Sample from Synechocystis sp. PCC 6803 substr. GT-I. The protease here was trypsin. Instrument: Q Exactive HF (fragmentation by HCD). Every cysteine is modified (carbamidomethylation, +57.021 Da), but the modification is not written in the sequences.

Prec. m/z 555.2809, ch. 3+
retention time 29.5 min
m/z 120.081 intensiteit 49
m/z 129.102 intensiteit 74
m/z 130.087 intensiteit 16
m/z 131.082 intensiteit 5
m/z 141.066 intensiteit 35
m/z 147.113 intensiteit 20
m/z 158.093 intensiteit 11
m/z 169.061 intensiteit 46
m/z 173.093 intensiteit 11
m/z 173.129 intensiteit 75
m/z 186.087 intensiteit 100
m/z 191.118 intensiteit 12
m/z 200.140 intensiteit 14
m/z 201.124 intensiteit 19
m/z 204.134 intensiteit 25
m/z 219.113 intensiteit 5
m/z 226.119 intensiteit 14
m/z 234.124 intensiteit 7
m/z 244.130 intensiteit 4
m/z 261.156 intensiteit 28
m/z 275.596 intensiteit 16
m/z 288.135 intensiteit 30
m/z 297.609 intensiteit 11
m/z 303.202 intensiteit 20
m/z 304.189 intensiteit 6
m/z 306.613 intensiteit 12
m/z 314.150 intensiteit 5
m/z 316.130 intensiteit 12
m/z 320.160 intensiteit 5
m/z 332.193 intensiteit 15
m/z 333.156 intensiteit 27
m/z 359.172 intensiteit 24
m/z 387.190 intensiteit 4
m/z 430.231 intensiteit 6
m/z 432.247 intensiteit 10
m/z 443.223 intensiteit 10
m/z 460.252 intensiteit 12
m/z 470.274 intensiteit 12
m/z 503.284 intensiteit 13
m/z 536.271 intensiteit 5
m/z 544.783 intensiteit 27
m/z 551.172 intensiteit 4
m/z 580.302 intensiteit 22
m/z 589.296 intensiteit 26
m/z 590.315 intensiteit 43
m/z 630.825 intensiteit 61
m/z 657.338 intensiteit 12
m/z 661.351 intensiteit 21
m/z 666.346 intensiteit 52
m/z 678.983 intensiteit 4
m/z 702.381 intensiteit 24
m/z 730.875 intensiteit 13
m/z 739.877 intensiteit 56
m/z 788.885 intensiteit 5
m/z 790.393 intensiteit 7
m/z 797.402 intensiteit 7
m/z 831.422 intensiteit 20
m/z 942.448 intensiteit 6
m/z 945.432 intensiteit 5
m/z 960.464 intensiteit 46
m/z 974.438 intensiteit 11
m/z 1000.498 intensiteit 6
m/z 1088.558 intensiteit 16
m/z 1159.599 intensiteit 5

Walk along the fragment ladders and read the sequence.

The 3+ precursor ion, m/z 555.2809, has neutral mass 1662.821 Da.

y ions in order from the C-terminus, measured from water plus a proton (19.018):
y1 147.113: +128.095 = K
y2 261.156: +114.043 = N
y3 332.193: +71.037 = A
y4 460.252: +128.059 = Q
y5 589.296: +129.044 = E
y6 702.381: +113.085 = L/I
y7 831.422: +129.041 = E
y8 960.464: +129.042 = E
y9 1088.558: +128.094 = K
y10 1159.599: +71.041 = A
Step from the final y ion to the whole peptide (MH+): 504.23 = unidentified residues

Series: b; read from: N-terminus; start: a proton (1.007):
b2 186.087: +185.080 = tentatively A + N, or G + Q, order unknown
b3 333.156: +147.069 = F

Joining the ladders at b 333.156 and y 1159.599: 172.08 = tentatively A + T, order unknown

What the steps support is [185.080 Da]F[172.08 Da]AKEELEQANK; they leave the rest open. Mass does not tell L from I, so L stands for either.

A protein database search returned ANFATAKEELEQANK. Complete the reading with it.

AN weighs 185.080, for the gap of 185.080.
AT weighs 172.085, for the gap of 172.08.
Whole peptide: calculated 1662.821 Da, measured 1662.821.

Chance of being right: 0.99
Annotation:
120.081 → Imm-F
129.102 → y1-18
130.087 → y1-17
131.082 → y2^2
147.113 → y1
158.093 → a2
169.061 → b2-17
173.093 → int(AT)
186.087 → b2
191.118 → int(FA-28)
200.140 → int(AK)
219.113 → int(FA)
244.130 → y2-17
261.156 → y2
316.130 → b3-17
320.160 → int(FAT)
332.193 → y3
333.156 → b3
387.190 → int(KEE)
430.231 → int(TAKE)
443.223 → y4-17
460.252 → y4
536.271 → y9-17^2
544.783 → y9^2
580.302 → y10^2
589.296 → y5
630.825 → y11^2
657.338 → y12-18^2
666.346 → y12^2
702.381 → y6
730.875 → y13-18^2
739.877 → y13^2
831.422 → y7
942.448 → y8-18
945.432 → b9-17
960.464 → y8
1088.558 → y9
1159.599 → y10